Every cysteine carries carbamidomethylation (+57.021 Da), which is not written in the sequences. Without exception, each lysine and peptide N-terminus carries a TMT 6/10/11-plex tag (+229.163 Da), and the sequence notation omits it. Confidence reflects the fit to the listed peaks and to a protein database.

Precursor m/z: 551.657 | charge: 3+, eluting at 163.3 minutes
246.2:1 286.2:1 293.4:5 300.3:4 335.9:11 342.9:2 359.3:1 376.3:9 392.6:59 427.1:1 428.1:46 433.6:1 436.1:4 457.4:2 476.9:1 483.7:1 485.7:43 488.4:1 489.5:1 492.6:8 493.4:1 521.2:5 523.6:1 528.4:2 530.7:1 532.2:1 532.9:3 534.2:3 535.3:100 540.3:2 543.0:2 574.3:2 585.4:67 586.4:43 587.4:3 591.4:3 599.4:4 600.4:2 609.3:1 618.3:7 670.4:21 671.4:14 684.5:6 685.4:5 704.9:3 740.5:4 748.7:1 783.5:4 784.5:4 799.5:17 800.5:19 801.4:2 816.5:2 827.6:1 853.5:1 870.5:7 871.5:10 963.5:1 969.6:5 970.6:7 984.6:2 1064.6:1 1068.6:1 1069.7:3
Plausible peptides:
  ALNAALADVPELAR	confident
Monoisotopic mass: 1651.9460 Da
Intensity explained: 59%
Backbone bonds with an ion: 6 of 13
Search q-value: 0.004
Measured neutral mass: 1651.949 Da
Cleavage: one end was not made by the enzyme
Residues whose order the peaks leave open: A1-A4, P10-R14
Labelled peaks: 293.4 is y5 2+, 335.9 is b5 2+, 342.9 is y6 2+, 428.1 is b7 2+, 436.1 is y8 2+, 485.7 is b8 2+, 492.6 is y9 2+, 535.3 is b9 2+, 585.4 is y5, 599.4 is b4, 600.4 is b4 iso1, 670.4 is b5, 684.5 is y6, 783.5 is b6, 799.5 is y7, 870.5 is y8, 969.6 is b8

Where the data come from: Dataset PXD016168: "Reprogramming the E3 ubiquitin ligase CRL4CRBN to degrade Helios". Sample from Homo sapiens. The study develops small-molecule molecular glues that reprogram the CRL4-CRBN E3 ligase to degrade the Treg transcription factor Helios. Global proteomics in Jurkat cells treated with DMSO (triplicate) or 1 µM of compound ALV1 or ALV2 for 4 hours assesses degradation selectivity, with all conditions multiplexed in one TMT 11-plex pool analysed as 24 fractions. Proteolysis was carried out with trypsin. Fragment spectra were generated by CID and measured on Orbitrap Fusion Lumos. Low-resolution MS/MS; allow 0.5 m/z on fragment masses.